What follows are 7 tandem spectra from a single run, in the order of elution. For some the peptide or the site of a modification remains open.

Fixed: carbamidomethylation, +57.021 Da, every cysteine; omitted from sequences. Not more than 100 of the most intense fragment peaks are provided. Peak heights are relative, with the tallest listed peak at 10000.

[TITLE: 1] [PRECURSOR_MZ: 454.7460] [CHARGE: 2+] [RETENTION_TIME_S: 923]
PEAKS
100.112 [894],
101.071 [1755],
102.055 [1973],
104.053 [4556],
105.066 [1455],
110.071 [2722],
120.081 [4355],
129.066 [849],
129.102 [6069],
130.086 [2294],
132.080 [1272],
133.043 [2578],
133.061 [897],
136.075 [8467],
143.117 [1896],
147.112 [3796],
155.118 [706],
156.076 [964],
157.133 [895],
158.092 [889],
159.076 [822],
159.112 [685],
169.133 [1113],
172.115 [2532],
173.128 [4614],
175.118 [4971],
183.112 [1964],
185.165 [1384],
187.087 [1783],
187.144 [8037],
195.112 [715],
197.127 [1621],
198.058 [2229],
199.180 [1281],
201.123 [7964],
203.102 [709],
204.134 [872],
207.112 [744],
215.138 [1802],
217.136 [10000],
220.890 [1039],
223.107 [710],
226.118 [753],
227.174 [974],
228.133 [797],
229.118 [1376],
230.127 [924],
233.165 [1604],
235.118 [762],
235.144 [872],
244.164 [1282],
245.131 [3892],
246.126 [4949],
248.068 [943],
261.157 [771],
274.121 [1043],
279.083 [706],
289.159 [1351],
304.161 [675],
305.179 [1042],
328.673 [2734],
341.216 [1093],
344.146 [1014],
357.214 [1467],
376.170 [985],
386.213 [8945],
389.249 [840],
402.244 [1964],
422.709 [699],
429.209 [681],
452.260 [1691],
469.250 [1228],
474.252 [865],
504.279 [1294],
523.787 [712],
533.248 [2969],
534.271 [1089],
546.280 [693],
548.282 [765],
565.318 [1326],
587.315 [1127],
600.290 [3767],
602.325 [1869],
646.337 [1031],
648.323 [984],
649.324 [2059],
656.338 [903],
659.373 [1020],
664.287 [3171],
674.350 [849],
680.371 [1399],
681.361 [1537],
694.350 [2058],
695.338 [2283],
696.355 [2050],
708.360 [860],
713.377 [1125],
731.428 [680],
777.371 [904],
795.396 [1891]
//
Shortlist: {"ITEYLNR": 0.85}
Precursor mass error: +1.2 ppm
Peaks accounted for:
Imm-E 102.055
Imm-Y 136.075
y1-NH3 158.092
y1 175.118
a2 187.144
b2-H2O 197.127
b2 215.138
y2 289.159
y3 402.244
y4-NH3 548.282
y5 694.350
y6 795.396

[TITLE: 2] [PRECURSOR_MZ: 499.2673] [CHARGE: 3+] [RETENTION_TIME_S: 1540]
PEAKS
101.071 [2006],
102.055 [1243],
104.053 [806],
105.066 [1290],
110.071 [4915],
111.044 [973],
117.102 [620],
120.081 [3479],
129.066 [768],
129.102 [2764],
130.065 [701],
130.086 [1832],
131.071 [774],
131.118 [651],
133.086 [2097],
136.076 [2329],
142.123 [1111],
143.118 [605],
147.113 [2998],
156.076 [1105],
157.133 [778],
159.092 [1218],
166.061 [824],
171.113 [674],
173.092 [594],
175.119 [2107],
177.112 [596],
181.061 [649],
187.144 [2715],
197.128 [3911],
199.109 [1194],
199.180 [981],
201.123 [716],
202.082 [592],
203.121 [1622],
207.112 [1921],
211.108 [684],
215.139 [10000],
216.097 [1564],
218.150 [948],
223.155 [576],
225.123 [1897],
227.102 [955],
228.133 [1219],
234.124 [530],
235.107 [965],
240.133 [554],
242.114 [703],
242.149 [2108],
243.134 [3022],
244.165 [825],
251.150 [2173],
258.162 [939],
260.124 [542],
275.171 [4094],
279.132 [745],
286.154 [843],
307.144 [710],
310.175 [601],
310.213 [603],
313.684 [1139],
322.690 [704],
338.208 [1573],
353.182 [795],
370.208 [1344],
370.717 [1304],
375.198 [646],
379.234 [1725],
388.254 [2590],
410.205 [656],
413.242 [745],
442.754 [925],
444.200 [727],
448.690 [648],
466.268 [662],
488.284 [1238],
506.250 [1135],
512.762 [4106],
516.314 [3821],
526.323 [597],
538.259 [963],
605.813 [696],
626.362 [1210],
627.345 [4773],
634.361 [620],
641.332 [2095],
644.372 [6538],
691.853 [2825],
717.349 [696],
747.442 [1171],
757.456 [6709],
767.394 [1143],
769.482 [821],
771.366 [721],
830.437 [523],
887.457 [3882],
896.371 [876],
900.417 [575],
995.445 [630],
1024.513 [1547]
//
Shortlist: {"ITASVHGLNDIAER": 0.99}
Precursor mass error: +0.7 ppm
Termini: one end was not made by the enzyme
Peaks accounted for:
Imm-E 102.055
Imm-H 110.071
y1 175.119
a2 187.144
b2-H2O 197.128
b2 215.139
internal TAS-H2O 242.114
internal TAS 260.124
y2-H2O 286.154
y3 375.198
y4 488.284
y9++ 512.762
y11++ 605.813
y12++ 641.332
y13++ 691.853
y6 717.349
y7 830.437
y8 887.457
y9 1024.513

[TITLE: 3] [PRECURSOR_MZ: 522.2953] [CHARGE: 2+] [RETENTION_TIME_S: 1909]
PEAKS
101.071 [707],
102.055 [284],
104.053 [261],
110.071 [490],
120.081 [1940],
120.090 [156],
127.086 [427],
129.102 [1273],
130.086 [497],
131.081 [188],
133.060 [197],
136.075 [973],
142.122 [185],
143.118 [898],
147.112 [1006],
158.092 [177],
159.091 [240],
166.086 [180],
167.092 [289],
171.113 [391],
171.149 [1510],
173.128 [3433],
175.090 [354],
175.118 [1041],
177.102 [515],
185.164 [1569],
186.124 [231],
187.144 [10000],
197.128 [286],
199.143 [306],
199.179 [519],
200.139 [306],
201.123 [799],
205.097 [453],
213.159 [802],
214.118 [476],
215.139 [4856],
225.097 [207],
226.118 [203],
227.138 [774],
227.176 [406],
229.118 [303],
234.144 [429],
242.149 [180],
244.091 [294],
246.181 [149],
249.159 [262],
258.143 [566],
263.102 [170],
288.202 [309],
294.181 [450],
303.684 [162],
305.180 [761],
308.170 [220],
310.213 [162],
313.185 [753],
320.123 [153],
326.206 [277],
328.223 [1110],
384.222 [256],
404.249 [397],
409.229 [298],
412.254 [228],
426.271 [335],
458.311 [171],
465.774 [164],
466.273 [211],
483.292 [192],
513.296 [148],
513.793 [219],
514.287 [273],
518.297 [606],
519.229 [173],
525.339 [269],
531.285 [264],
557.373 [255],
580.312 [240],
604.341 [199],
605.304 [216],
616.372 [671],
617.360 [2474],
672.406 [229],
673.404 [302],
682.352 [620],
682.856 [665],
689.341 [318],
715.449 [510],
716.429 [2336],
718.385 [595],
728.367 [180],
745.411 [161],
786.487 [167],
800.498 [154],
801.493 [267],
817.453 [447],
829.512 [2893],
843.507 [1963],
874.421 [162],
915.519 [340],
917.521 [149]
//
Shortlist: {"QDKDVAVLR": 0.85}
Precursor mass error: -1.0 ppm
Termini: one end was not made by the enzyme
Peaks accounted for:
a1 101.071
y1-NH3 158.092
y1 175.118
b2 244.091
y2 288.202
y4 458.311
prec-H2O++ 513.296
prec-NH3++ 513.793
y5 557.373
y6 672.406
y7 800.498
y8 915.519

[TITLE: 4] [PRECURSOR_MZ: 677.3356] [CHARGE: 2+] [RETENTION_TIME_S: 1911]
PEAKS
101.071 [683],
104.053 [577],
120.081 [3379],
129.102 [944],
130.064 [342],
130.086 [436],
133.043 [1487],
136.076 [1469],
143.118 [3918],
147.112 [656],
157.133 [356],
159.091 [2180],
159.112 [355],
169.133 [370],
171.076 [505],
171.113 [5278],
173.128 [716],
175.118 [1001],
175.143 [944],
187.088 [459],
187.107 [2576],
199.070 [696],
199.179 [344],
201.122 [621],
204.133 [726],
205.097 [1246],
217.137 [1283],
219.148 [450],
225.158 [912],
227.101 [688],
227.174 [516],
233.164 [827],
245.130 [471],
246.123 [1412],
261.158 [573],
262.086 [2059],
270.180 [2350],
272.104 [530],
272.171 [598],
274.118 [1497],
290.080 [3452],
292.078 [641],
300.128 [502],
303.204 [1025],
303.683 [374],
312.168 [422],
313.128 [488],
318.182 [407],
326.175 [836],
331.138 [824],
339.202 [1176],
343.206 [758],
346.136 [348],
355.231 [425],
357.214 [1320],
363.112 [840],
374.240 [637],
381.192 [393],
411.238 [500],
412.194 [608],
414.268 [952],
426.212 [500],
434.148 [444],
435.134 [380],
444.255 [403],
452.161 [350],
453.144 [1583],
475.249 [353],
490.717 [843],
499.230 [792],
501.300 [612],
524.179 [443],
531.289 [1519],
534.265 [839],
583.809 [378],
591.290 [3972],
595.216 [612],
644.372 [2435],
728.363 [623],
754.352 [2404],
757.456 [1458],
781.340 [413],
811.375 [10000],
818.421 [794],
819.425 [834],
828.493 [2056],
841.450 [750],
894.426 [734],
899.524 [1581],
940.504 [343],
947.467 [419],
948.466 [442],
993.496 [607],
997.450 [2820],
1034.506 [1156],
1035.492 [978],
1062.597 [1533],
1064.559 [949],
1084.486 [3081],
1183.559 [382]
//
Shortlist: {"CEYAAILSTPAR as its M+2 isotope": 0.90}
Peaks accounted for:
a1 133.043
Imm-Y 136.076
y1 175.118
a2 262.086
b2 290.080
y3 343.206
b3-H2O 435.134
y4 444.255
b3 453.144
b4 524.179
y5 531.289
b5 595.216
y6 644.372
y7 757.456
y8 828.493
y9 899.524
y10 1062.597

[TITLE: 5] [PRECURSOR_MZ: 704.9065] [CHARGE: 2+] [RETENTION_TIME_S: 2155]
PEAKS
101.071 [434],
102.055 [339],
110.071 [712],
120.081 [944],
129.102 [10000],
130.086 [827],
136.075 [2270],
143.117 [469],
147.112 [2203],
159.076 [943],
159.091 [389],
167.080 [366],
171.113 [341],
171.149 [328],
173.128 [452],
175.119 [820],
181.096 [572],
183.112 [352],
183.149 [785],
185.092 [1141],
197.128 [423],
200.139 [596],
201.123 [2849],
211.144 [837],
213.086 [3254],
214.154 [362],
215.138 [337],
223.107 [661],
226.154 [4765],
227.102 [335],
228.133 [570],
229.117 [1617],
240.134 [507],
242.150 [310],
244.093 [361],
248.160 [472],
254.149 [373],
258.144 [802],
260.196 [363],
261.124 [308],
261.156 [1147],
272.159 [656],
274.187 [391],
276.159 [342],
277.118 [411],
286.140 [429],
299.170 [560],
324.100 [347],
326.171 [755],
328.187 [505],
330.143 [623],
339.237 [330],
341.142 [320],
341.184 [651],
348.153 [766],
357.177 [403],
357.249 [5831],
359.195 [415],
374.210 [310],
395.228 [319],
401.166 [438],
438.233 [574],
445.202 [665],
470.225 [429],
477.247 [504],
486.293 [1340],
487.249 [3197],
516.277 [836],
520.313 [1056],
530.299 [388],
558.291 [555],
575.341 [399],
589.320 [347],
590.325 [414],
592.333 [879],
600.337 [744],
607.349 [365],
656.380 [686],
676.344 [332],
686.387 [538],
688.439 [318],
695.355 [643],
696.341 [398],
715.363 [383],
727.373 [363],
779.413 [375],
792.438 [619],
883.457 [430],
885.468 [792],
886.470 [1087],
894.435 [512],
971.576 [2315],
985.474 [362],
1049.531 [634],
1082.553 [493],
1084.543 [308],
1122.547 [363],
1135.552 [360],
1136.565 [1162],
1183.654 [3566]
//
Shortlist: {"PKPDPSVLSIVEK": 0.99}
Precursor mass error: +0.8 ppm
Peaks accounted for:
Imm-E 102.055
y1-H2O 129.102
y1-NH3 130.086
y1 147.112
b2 226.154
y2-H2O 258.144
y2 276.159
internal KPD 341.184
b4 438.233
y9++ 486.293
y5 575.341
y11++ 592.333
y12++ 656.380
y9 971.576
y11 1183.654

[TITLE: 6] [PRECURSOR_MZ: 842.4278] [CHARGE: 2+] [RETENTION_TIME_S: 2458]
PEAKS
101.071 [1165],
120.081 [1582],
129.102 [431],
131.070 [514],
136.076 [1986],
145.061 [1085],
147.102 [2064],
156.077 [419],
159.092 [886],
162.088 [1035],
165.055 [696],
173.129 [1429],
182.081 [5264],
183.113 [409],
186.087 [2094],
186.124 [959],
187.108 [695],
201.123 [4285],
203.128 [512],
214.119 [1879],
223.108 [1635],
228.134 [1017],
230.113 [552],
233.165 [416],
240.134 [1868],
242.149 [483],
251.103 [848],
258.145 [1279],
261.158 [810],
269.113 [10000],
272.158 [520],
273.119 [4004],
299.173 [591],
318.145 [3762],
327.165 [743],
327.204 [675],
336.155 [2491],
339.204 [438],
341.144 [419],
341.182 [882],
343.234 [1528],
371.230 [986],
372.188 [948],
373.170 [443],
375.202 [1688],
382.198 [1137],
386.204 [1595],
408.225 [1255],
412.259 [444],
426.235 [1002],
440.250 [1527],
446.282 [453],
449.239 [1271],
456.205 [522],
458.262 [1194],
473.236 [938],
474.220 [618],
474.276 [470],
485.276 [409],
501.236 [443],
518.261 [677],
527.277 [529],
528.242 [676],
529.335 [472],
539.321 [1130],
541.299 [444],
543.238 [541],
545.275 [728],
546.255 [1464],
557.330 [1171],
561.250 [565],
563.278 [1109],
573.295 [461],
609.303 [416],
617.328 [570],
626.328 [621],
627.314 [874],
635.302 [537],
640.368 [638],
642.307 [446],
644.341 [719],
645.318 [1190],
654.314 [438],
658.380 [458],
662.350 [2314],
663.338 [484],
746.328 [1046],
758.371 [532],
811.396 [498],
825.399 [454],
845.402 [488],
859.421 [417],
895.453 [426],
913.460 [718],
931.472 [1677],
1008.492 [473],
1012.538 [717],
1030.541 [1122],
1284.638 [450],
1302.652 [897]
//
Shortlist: {"VTGLSVTSGEVSGQISY": 0.99}
Precursor mass error: +2.8 ppm
Protein match: Leucine-rich repeat protein FLOR 1 (FLR1, Q9LH52)
Termini: one end was not made by the enzyme
Peaks accounted for:
Imm-Q 101.071
Imm-Y 136.076
a2 173.129
y1 182.081
b2-H2O 183.113
b2 201.123
b3-H2O 240.134
y2-H2O 251.103
b3 258.145
y2 269.113
internal TGL 272.158
internal SGQ 273.119
internal GQI 299.173
a4 343.234
b4 371.230
internal VSGQ 372.188
internal SGEV 373.170
y3 382.198
internal SGQI 386.204
b5-H2O 440.250
b5 458.262
a6 529.335
b6-H2O 539.321
b6 557.330
b7-H2O 640.368
y6 654.314
b7 658.380
b10-H2O 913.460
b10 931.472
b11-H2O 1012.538
b11 1030.541
b14-H2O 1284.638
b14 1302.652

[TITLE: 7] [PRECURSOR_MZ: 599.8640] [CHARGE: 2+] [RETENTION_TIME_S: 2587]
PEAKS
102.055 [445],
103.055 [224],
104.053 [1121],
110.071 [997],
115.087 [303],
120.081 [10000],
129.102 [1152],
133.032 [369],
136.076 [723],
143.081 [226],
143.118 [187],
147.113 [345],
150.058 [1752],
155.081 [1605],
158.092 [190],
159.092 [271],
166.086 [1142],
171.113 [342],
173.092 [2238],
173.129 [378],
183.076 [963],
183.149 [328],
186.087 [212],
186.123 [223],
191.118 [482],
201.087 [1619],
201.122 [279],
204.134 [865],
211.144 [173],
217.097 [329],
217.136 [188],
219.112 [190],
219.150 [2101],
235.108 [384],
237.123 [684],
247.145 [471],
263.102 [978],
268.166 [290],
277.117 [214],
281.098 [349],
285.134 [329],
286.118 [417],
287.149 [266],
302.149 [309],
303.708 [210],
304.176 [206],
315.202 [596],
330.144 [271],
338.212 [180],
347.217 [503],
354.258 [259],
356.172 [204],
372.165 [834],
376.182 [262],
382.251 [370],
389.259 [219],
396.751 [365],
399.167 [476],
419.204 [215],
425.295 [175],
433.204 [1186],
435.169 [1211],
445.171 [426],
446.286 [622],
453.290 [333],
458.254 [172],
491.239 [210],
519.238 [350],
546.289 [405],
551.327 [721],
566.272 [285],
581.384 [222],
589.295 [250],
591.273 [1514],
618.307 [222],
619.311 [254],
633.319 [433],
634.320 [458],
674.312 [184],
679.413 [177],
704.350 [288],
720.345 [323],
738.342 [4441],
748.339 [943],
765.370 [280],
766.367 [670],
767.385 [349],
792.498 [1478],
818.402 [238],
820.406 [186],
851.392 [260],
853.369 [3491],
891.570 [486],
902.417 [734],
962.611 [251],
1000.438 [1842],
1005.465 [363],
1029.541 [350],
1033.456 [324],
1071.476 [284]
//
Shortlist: {"IGIKPSPVVAAF": 0.50}
Peaks accounted for:
Imm-F 120.081
a2 143.118
y1 166.086
b2 171.113
y2-H2O 219.112
y2 237.123
b7-H2O++ 338.212
b7++ 347.217
b8++ 396.751
b9++ 446.286
b8 792.498
b9 891.570
b10 962.611

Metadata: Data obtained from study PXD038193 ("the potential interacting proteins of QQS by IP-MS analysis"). Organism(s): Arabidopsis thaliana. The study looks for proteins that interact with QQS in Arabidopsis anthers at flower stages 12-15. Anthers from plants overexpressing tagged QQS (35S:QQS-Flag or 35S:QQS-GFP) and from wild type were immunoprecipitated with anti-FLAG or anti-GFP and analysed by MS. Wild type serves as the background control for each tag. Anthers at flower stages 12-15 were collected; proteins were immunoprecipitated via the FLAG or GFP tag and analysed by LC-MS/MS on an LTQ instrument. Conditions of this sample: material: anthers; time: flower stage 12-15; genotype: wild type; extract: anti-FLAG immunoprecipitation. For digestion, trypsin was used. How were the spectra acquired? On LTQ, using HCD.